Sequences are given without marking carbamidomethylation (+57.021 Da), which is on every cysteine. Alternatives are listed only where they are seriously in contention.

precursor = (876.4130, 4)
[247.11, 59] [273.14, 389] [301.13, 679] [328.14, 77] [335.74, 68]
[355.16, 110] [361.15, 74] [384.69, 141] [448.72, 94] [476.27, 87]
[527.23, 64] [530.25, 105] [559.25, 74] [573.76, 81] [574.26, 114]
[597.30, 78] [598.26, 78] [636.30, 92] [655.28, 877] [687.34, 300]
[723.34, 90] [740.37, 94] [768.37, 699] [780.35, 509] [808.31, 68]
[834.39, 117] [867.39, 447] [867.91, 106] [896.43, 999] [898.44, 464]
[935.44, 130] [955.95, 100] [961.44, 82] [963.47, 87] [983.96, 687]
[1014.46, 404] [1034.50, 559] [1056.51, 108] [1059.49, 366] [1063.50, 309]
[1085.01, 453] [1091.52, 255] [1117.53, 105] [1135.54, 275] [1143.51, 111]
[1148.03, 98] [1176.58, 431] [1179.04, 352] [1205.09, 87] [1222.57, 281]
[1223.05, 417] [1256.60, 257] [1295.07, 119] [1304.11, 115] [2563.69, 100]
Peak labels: 476.27 = y4+, 636.30 = y5+ +C, 723.34 = y6+ +S, 780.35 = y7+ +G, 867.39 = y8+ +S, 1014.46 = y9+ +F, 1143.51 = y10+ +E, 1256.60 = y11+ +I, 983.96 = y18++, 1034.50 = y19++ +T, 1085.01 = y20++ +T, 1135.54 = y21++ +T, 1179.04 = y22++ +S, 1222.57 = y23++ +S, 1304.11 = y24++ +Y, 301.13 = b2+ +HY, 527.23 = b4+ +PE, 598.26 = b5+ +A, 655.28 = b6+ +G, 328.14 = b6++, 768.37 = b7+ +I, 384.69 = b7++, 896.43 = b8+ +Q, 448.72 = b8++, 1059.49 = b9+ +Y, 530.25 = b9++, 573.76 = b10++ +S, 961.44 = b18++, 1295.07 = y24-H2O++, 273.14 = a2+, 740.37 = a7+, 355.16 = int. PEAG, 361.15 = int. CSL, 574.26 = b10++ M+1
Peptide candidates:
1. HYPEAGIQYSSTTTGDGRPLDIEFSGSCSLEK	99%
Formula: C150H228N40O55S
Calculated monoisotopic mass: 3501.5994 Da
Bond coverage: 21 of 31
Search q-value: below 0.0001
Order not fixed by the main ion series: H1-Y2, P3-E4, G15-R18, P19-D21, S29-K32
Further peaks fit a co-eluting peptide: DFNSIIQTCSGNIQR [z=2] - 834.39 = y7+, 935.44 = y8+, 1063.50 = y9+, 1176.58 = y10+

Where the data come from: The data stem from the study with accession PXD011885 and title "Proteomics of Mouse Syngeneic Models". The sample originates from Mus musculus. Sample details: strain: EL4; tumor type: T cell lymphoma; extract: membrane-enriched fraction. Digestion enzyme: trypsin. The instrument was Q Exactive, and the fragmentation method was HCD.